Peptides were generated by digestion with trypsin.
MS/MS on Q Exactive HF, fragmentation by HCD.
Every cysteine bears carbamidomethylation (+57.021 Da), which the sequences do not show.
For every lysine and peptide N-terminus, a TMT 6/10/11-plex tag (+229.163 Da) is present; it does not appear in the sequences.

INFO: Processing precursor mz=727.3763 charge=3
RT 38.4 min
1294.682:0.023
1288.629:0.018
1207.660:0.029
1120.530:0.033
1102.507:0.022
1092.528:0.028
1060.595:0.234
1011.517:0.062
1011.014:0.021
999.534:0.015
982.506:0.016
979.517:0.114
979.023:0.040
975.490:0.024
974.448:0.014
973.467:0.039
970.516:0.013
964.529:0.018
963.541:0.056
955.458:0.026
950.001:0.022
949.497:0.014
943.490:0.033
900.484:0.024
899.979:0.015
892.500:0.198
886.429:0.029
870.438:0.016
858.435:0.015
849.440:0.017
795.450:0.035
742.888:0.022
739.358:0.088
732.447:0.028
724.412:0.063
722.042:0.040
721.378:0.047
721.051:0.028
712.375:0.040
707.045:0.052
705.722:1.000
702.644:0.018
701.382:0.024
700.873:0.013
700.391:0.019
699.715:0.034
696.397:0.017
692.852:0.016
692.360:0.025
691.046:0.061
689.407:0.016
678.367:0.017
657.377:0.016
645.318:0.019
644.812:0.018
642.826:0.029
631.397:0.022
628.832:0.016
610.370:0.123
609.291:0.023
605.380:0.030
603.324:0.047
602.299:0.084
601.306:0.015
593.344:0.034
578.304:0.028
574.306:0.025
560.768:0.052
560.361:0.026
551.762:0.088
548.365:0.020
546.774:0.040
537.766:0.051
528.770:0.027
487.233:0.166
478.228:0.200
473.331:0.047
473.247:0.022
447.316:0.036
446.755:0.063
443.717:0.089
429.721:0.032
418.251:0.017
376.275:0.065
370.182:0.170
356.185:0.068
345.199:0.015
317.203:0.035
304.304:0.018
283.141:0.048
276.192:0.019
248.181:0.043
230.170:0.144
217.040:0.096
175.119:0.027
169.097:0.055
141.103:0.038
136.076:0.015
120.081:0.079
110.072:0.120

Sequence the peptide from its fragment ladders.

Precursor m/z 727.3763 at 3+ works out to 2179.107 Da neutral mass.

y fragments, read from the C-terminus, starting with one water and one proton (19.018):
y1 175.119: +156.101 = R
y(n) 610.370: +435.251 = a gap, left open
y(n) 724.412: +114.042 = N
y(n) 795.450: +71.038 = A
y(n) 892.500: +97.050 = P
y(n) 963.541: +71.041 = A
y(n) 1060.595: +97.054 = P
y(n) 1207.660: +147.065 = F
y(n) 1294.682: +87.022 = S
The gap from the last y ion to the whole peptide (MH+) is 885.43, which corresponds to a gap, left open

For the b series, read from the N-terminus and start from a proton (1.007):
b1 345.199: +344.192 = D with the terminal +229.16
b3 602.299: +257.100 = a gap that fits A + W, or C(+57.02) + P, or E + Q (order open)
b4 739.358: +137.059 = H
b5 886.429: +147.071 = F
b6 973.467: +87.038 = S
b7 1120.530: +147.063 = F
b9 1288.629: +168.099 = a gap that fits A + P (order open)

From these steps alone: D{257.100}HFSFPAPAN{435.251}R.

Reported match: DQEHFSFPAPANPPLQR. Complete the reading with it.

257.100 = QE (calculated 257.101)
435.251 = PPLQ (calculated 435.248)
The peptide's calculated mass is 2179.101 Da.

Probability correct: 0.99
Matched peaks: 1060.595 -> y10, 478.228 -> b6-H2O(2+), 892.500 -> y8, 370.182 -> b4(2+), 487.233 -> b6(2+), 230.170 -> whole tag, 610.370 -> y5, 110.072 -> immonium H, 443.717 -> b5(2+), 739.358 -> b4, 551.762 -> b7-H2O(2+), 602.299 -> b3, 120.081 -> immonium F, 446.755 -> y8(2+), 724.412 -> y6, 963.541 -> y9, 169.097 -> internal-PA, 560.768 -> b7(2+), 283.141 -> internal-PAN, 721.378 -> y13(2+), 712.375 -> y13-H2O(2+), 973.467 -> b6, 141.103 -> internal-PA-CO, 795.450 -> y7, 317.203 -> a1, 593.344 -> y5-NH3, 1120.530 -> b7, 1207.660 -> y11, 886.429 -> b5, 1092.528 -> a7, 175.119 -> y1, 955.458 -> b6-H2O, 574.306 -> a3, 609.291 -> b8(2+), 1294.682 -> y12, 1102.507 -> b7-H2O, 645.318 -> b9(2+)+i, 644.812 -> b9(2+), 1288.629 -> b9, 858.435 -> a5, 345.199 -> b1